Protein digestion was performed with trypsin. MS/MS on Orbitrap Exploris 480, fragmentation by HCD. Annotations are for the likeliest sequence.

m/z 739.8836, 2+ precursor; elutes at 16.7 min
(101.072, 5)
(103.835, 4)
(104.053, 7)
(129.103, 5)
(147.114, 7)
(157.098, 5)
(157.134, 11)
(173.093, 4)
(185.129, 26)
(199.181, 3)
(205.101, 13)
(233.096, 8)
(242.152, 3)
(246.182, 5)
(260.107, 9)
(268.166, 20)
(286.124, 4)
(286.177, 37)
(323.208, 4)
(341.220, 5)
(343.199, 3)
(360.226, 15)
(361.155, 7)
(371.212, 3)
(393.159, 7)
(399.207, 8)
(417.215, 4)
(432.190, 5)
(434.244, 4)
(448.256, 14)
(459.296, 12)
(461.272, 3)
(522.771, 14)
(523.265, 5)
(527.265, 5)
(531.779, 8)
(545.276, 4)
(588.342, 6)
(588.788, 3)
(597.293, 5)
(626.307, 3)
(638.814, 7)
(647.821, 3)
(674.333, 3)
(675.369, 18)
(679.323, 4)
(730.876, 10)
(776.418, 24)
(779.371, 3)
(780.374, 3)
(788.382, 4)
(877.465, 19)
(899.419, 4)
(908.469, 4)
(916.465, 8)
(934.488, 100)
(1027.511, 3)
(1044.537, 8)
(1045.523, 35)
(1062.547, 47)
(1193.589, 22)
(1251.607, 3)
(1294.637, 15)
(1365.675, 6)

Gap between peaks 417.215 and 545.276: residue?
The gap amounts to 128.061; the matching residue is glutamine (Q) at residue mass 128.059.

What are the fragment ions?
147.11 → y1
246.18 → y2
360.23 → y3
459.30 → y4
588.34 → y5
675.37 → y6
776.42 → y7
877.47 → y8
934.49 → y9
1062.55 → y10
531.78 → y10^2
1193.59 → y11
597.29 → y11^2
1294.64 → y12
647.82 → y12^2
1365.68 → y13
185.13 → b2
286.18 → b3
417.22 → b4
545.28 → b5
129.10 → y1-H2O
343.20 → y3-NH3
1044.54 → y10-H2O
1045.52 → y10-NH3
522.77 → y10-H2O^2
523.27 → y10-NH3^2
588.79 → y11-NH3^2
638.81 → y12-H2O^2
674.33 → y13-H2O^2
268.17 → b3-H2O
399.21 → b4-H2O
527.27 → b5-H2O
157.13 → a2
730.88 → precursor-H2O^2
173.09 → int. AT
205.10 → int. TM-CO
233.10 → int. TM
260.11 → int. MQ
361.16 → int. TMQ
432.19 → int. ATMQ
101.07 → Imm-Q
104.05 → Imm-M

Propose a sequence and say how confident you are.
- IATMQGTTSEVNVK (99%)

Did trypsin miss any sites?
There are none.

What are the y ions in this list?
y1, y2, y3, y4, y5, y6, y7, y8, y9, y10, y11, y12 and y13.

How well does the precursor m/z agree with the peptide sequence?
m/z (calc) = 739.8796; error = +5.4 ppm.

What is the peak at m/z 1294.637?
Ion y12 is the peak at m/z 1294.637: the last 12 residues (TMQGTTSEVNVK), charge 1+.